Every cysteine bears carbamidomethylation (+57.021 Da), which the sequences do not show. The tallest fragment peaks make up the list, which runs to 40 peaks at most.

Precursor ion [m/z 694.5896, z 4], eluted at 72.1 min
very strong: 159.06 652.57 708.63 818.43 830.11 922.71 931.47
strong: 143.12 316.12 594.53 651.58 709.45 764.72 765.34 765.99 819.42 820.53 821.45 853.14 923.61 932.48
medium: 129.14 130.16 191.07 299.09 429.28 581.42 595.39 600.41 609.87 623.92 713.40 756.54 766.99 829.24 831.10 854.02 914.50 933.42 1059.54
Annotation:
* 594.53 = y5
* 652.57 = y11²⁺
* 708.63 = y12²⁺ +L
* 765.34 = y13²⁺ +L
* 830.11 = y14²⁺ +E
* 853.14 = y22³⁺
* 818.43 = b8
* 931.47 = b9 +I
* 623.92 = b11²⁺ +WE
* 129.14 = y1-H2O
* 429.28 = y4-H2O
* 713.40 = y6-H2O
* 756.54 = y13-H2O²⁺
* 609.87 = y15-H2O³⁺
* 191.07 = a2
* 914.50 = b9-NH3 or y15-NH3²⁺
* 159.06 = Imm-W
* 819.42 = b8 M+1
* 932.48 = b9 M+1
Putative IDs: {"SMGGKEDLIWELLNQ[Deamidated]AQ[Deamidated]EHFGKDK": "35%", "SMGGKEDLIWELLN[Deamidated]Q[Deamidated]AQEHFGKDK": "25%", "SMGGKEDLIWELLN[Deamidated]QAQEHFGKDK selected as M+1": "15%", "SMGGKEDLIWELLN[Deamidated]QAQ[Deamidated]EHFGKDK": "5%"}

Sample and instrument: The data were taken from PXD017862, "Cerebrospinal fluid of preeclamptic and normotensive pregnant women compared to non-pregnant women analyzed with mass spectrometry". The sample was sourced from Homo sapiens. Conditions of this sample: material: cerebrospinal fluid. The peptides come from proteins digested with trypsin. Instrument = Orbitrap Fusion Lumos; fragmentation = HCD. Fragments were measured at unit resolution, so match them within 0.5 m/z.